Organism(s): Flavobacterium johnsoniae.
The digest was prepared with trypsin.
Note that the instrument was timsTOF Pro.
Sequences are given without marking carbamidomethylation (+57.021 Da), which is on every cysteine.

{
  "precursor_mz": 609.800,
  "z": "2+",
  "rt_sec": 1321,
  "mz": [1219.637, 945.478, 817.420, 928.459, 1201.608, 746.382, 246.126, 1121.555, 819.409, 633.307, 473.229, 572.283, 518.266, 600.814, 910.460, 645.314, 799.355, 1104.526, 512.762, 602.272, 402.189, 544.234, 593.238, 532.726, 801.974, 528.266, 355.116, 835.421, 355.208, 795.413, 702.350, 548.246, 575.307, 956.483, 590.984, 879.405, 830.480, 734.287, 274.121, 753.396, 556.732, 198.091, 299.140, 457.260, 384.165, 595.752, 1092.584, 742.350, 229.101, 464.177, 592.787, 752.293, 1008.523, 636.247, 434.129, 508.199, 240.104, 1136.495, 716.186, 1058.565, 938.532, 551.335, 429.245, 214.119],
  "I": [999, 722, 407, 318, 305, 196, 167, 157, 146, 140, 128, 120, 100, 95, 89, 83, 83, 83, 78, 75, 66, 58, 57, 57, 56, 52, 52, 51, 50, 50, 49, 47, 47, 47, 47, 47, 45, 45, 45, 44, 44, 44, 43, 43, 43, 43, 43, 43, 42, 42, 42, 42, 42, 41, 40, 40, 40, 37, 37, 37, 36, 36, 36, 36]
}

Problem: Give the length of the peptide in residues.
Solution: 10 residues.

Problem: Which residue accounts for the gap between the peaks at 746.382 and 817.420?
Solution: Here the gap is 71.038, a match for alanine (A) with its residue mass of 71.037.

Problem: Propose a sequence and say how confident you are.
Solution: CIQALDYAHK
Probability: 0.99

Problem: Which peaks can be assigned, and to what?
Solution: 945.478 y8; 817.420 y7; 928.459 y8-NH3; 746.382 y6; 246.126 a2; 518.266 y4; 355.208 y3; 274.121 b2; 384.165 b3-H2O; 1058.565 y9